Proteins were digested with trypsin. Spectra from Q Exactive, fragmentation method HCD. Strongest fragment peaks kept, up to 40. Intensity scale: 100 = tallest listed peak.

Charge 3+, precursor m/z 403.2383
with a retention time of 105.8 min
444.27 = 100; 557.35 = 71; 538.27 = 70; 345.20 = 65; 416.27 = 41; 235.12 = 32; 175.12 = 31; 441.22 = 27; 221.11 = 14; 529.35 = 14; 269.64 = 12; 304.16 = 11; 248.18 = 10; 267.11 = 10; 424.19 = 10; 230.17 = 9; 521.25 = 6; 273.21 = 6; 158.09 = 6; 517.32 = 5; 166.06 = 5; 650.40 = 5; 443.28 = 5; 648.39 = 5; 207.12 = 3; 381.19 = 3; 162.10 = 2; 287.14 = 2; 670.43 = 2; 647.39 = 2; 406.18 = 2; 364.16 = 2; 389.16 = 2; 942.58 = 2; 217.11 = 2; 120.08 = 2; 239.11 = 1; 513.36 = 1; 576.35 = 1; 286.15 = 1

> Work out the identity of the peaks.
y1 +R (175.12), y2 +E (304.16), y3 +H (441.22), y3^2 (221.11), y4 +P (538.27), y4^2 (269.64), b1 +[+229.1629]-D (345.20), b2 +V (444.27), b3 +L (557.35), b4 +I (670.43), y1-NH3 (158.09), y2-H2O (286.15), y2-NH3 (287.14), y3-NH3 (424.19), y4-NH3 (521.25), a2 (416.27), a3 (529.35), internal PH-CO (207.12), internal PH (235.12), internal HE-CO (239.11), internal HE (267.11), internal PHE (364.16), intact tag (230.17)

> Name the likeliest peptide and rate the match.
[+229.1629]-DVLIPHER
How sure: near certain

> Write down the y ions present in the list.
y1, y2, y3 and y4.